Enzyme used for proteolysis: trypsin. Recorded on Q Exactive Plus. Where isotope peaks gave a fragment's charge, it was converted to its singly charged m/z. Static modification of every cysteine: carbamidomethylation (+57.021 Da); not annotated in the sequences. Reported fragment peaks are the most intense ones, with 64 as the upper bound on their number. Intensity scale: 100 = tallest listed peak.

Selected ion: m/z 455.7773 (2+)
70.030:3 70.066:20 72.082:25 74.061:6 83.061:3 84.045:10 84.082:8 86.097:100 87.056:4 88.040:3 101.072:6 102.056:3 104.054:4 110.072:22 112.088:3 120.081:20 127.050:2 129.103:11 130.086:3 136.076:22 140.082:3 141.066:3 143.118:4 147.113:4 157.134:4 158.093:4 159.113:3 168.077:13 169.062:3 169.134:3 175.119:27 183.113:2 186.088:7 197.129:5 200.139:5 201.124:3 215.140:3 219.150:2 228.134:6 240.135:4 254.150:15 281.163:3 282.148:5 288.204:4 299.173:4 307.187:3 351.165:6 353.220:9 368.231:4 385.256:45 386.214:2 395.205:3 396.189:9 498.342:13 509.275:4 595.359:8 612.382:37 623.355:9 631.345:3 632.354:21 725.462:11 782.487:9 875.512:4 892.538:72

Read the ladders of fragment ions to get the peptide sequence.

The precursor at m/z 455.7773, charge 2+, has a neutral mass of 909.540 Da.

y series, C-terminal end first, starting from the mass of water plus a proton (19.018):
y1 175.119: +156.101 = R
y2 288.204: +113.085 = L/I
y3 385.256: +97.052 = P
y4 498.342: +113.086 = L/I
y5 612.382: +114.040 = N
y6 725.462: +113.080 = L/I
y7 782.487: +57.025 = G
Difference between MH+ and the last y ion: 128.06 = Q

b ladder as read from the N-terminus, with a proton (1.007) as the base:
b2 186.088: +185.081 = a gap consistent with A + N, or G + Q
b3 299.173: +113.085 = L/I
b? 623.355: +324.182 = unidentified residues
From the last b ion to the whole peptide (MH+ - H2O): 269.18 = a gap consistent with L/I + R

Matched to QGINLPLR, 909.540 Da calc. The ladders do not distinguish L from I.

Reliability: confident
Explained peaks:
70.066 → Imm-P
84.045 → Imm-Q-NH3
86.097 → Imm-L/I
87.056 → Imm-N
101.072 → a_1
112.088 → Imm-R-NH3
158.093 → a_2
168.077 → b_2-H2O
169.062 → b_2-NH3
175.119 → y_1
186.088 → b_2
200.139 → internal-IN-CO
228.134 → internal-IN
281.163 → b_3-H2O
282.148 → b_3-NH3
288.204 → y_2
299.173 → b_3
368.231 → y_3-NH3
385.256 → y_3
395.205 → b_4-H2O
396.189 → b_4-NH3
498.342 → y_4
509.275 → b_5-NH3
595.359 → y_5-NH3
612.382 → y_5
623.355 → b_6
725.462 → y_6
782.487 → y_7